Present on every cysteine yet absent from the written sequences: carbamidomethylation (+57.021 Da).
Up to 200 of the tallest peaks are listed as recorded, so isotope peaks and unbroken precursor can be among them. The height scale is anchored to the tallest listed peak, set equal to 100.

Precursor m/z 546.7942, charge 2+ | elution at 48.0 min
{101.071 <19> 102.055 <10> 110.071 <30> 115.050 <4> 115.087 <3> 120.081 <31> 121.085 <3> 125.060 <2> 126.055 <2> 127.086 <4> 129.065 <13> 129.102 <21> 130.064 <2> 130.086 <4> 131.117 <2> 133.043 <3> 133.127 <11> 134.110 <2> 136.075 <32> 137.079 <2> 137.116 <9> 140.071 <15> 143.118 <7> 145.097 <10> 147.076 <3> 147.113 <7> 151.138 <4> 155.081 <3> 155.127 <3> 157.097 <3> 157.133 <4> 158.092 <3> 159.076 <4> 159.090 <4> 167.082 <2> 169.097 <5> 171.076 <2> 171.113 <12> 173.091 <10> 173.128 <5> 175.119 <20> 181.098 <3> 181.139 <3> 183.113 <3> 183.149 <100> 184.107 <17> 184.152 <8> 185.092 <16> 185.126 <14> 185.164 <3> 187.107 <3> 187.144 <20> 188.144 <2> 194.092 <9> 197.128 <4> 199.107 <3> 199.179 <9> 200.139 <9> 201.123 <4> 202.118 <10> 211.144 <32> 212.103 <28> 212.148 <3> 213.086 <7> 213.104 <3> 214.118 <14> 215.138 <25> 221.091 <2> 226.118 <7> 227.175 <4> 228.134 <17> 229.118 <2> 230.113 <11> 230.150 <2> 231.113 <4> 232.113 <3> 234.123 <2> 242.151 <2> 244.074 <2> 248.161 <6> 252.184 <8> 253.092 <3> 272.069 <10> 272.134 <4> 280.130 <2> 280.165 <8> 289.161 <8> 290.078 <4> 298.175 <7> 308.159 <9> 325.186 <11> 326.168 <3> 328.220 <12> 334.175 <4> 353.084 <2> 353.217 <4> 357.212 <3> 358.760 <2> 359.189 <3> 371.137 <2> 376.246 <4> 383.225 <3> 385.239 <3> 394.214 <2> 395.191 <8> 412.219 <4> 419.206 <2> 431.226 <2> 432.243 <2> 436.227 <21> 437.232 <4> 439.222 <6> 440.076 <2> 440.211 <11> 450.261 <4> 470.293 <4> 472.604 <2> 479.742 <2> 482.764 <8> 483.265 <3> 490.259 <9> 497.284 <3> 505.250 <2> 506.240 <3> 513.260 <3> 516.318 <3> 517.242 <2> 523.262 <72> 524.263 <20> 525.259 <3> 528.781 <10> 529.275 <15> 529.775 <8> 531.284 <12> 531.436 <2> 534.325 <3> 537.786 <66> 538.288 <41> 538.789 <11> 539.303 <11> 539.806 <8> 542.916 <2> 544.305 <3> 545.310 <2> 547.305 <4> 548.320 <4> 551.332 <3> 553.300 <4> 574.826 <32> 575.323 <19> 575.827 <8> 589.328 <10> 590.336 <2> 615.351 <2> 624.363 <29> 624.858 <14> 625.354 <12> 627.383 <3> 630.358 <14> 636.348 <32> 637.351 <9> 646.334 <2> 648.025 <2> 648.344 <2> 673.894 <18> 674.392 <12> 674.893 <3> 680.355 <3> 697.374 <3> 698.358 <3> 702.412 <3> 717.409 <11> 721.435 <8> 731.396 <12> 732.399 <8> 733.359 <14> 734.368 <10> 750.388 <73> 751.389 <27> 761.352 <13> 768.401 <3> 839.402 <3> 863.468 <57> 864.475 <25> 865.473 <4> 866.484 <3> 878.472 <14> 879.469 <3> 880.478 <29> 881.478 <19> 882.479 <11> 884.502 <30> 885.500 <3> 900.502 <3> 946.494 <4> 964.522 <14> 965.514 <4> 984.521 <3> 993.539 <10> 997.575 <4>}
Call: QTINLSFNR
ID confidence: almost certain
Mods: none
Formula: C47H77N15O15
Explained intensity: 36%
Protein: Leucine-rich repeat-containing protein 40 (LRRC40, Q9H9A6)
Taxon: Homo sapiens
Observed mass: 1091.574 Da
What each peak is: 175.119 -> y1; 289.161 -> y2; 436.227 -> y3; 523.262 -> y4; 636.348 -> y5; 750.388 -> y6; 863.468 -> y7; 432.243 -> y7 2+; 964.522 -> y8; 482.764 -> y8 2+; 230.113 -> b2; 158.092 -> y1-NH3; 272.134 -> y2-NH3; 419.206 -> y3-NH3; 505.250 -> y4-H2O; 506.240 -> y4-NH3; 733.359 -> y6-NH3; 212.103 -> b2-H2O; 213.086 -> b2-NH3; 325.186 -> b3-H2O; 326.168 -> b3-NH3; 440.211 -> b4-NH3; 553.300 -> b5-NH3; 101.071 -> a1; 202.118 -> a2; 537.786 -> precursor-H2O 2+; 120.081 -> imm(F); 121.085 -> imm(F) 13C; 213.104 -> b2-H2O 13C; 437.232 -> y3 13C; 483.265 -> y8 2+ 13C; 524.263 -> y4 13C; 538.288 -> precursor-H2O 2+ 13C; 538.789 -> precursor-H2O 2+ 13C2; 637.351 -> y5 13C; 734.368 -> y6-NH3 13C; 751.389 -> y6 13C; 864.475 -> y7 13C; 865.473 -> y7 13C2; 866.484 -> y7 13C3

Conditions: organism=Homo sapiens. Experimental condition: extract: diGly (K-epsilon-GG) ubiquitin remnant enrichment; method: triplex SILAC (light/medium/heavy), basic reversed-phase fractionation, Q Exactive; silac mix: light lenalidomide 1 uM, medium lenalidomide 0.1 uM, heavy DMSO; fraction: 4. The method of fragmentation was HCD.